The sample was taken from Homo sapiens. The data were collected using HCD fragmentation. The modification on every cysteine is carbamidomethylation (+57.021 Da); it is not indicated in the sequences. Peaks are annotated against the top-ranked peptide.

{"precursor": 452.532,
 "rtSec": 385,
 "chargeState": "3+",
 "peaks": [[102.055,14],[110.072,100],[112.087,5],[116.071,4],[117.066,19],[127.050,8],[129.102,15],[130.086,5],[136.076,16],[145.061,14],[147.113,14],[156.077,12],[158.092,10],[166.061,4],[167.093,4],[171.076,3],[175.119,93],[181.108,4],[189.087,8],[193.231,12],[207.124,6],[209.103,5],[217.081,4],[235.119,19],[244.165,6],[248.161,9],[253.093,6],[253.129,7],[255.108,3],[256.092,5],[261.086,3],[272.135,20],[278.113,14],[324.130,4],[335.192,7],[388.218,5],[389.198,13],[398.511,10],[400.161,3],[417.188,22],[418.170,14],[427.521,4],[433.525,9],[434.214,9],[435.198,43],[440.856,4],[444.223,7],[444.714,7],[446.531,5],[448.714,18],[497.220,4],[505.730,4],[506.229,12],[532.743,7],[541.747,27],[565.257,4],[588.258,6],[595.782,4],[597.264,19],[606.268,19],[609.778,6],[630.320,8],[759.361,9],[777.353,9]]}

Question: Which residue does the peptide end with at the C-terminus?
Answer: Residue: lysine (K).

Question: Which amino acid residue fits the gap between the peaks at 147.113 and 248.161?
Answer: It works out to 101.048, which fits threonine (T) (residue mass 101.048).

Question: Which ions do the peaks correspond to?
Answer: 147.113 -> y1 +K, 248.161 -> y2 +T, 335.192 -> y3 +S, 630.320 -> y6 +GTH, 759.361 -> y7 +E, 448.714 -> y8^2+ +H, 506.229 -> y9^2+ +D, 541.747 -> y10^2+ +A, 606.268 -> y11^2+ +E, 433.525 -> y12^3+ +S, 145.061 -> b2 +GS, 129.102 -> y1-H2O, 130.086 -> y1-NH3, 116.071 -> y2-NH3^2+, 497.220 -> y9-H2O^2+, 532.743 -> y10-H2O^2+, 597.264 -> y11-H2O^2+, 127.050 -> b2-H2O, 256.092 -> b3-H2O, 117.066 -> a2, 446.531 -> precursor-H2O^3+, 324.130 -> internal ADH, 102.055 -> Imm-E, 110.072 -> Imm-H

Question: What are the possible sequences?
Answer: GSEADHEGTHSTK (confidence 99%)